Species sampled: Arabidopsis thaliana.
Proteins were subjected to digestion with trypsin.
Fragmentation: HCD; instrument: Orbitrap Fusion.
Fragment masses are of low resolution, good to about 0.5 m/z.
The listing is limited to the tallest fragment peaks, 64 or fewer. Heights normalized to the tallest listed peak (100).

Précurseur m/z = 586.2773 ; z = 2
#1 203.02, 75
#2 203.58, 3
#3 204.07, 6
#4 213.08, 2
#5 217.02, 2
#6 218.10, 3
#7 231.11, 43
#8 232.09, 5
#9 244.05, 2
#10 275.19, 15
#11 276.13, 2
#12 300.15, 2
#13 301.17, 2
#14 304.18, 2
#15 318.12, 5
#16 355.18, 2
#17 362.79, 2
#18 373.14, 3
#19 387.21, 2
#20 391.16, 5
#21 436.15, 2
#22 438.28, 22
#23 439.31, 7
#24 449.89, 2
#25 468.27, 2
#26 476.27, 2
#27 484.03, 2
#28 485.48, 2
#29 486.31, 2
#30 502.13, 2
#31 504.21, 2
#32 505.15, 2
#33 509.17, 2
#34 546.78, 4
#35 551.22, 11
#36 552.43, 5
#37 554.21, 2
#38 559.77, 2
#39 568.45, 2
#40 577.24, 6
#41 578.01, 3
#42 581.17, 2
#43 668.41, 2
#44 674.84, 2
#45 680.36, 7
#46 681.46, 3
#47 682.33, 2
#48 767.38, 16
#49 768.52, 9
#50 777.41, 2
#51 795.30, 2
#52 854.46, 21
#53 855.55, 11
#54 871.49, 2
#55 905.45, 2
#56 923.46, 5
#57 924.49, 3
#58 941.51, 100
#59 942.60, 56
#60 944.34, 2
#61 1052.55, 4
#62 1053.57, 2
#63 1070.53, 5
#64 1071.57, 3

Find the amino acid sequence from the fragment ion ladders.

Precursor m/z 586.2773, charge 2+, neutral mass 1170.540 Da.

y ions read from the C-terminal end; the starting point is water plus a proton (19.018):
y2 218.10: +199.08 = tentatively A + K/Q, order unknown
y3 275.19: +57.09 = G
y4 438.28: +163.09 = Y
y5 551.22: +112.94 = L/I
y6 680.36: +129.14 = E
y7 767.38: +87.02 = S
y8 854.46: +87.08 = S
y9 941.51: +87.05 = S
y10 1070.53: +129.02 = E
Spacing between the final y ion and MH+: 101.02 = T

The b series is read from the N-terminus and starts from a proton (1.007):
b2 231.11: +230.10 = tentatively D + D, or E + T, or M + V, order unknown
b3 318.12: +87.01 = S

These singly charged ions give only part of the sequence: TESSSELYG[199.08 Da]. L = Leu or Ile.

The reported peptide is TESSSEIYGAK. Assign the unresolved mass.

Gap 199.08 -> AK (199.132)
Total: 1170.540 Da calculated, 1170.540 Da from the precursor.

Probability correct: 99%
Peak identities: 203.02 = a2; 213.08 = b2-H2O; 218.10 = y2; 231.11 = b2; 275.19 = y3; 300.15 = b3-H2O; 318.12 = b3; 387.21 = b4-H2O; 438.28 = y4; 439.31 = y4 13C; 551.22 = y5; 680.36 = y6; 681.46 = y6 13C; 767.38 = y7; 768.52 = y7 13C; 854.46 = y8; 855.55 = y8 13C; 923.46 = y9-H2O; 941.51 = y9; 942.60 = y9 13C; 1052.55 = y10-H2O; 1070.53 = y10; 1071.57 = y10 13C